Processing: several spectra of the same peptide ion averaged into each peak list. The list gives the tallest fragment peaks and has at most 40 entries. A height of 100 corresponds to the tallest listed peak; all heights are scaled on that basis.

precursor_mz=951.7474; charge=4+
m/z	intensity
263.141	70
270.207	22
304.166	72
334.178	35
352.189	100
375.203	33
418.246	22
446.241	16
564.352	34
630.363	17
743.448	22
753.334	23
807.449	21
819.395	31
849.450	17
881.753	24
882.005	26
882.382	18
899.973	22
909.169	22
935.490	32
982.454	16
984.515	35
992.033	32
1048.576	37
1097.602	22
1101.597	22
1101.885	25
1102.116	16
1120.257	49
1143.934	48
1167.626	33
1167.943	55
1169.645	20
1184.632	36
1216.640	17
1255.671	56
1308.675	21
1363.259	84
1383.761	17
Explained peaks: 564.352 -> y4 | 984.515 -> y8 | 1097.602 -> y9 +L | 1184.632 -> y10 +S | 1255.671 -> y11 +A | 1383.761 -> y12 +K | 849.450 -> y16++ | 899.973 -> y17++ +T | 935.490 -> y18++ +A | 992.033 -> y19++ +I | 1048.576 -> y20++ +I | 1363.259 -> y25++ | 909.169 -> y25+++ | 1120.257 -> y31+++ | 1143.934 -> y32+++ +A | 1216.640 -> y34+++ +FA | 304.166 -> b3 +GVF | 375.203 -> b4 +A | 446.241 -> b5 +A | 418.246 -> a5 | 630.363 -> int(PYKQI) | 743.448 -> int(PYKQII)
Putative peptide: GVFAAGDC[+57.0215]TTVPYKQIIIATGEGAKASLSAFDYLIR 90%
Modified residues: carbamidomethylation on C8 | Chemical formula: C172H271N43O52S | Calculated monoisotopic mass: 3802.9604 Da | Intensity explained: 56% | Cleavages seen: 16 of 35 | From protein: Alkyl hydroperoxide reductase subunit F (ahpF, P35340) | Protein positions: 482-517 | Organism: Escherichia coli

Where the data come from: Sample origin: Escherichia coli. MS/MS fragmentation: HCD.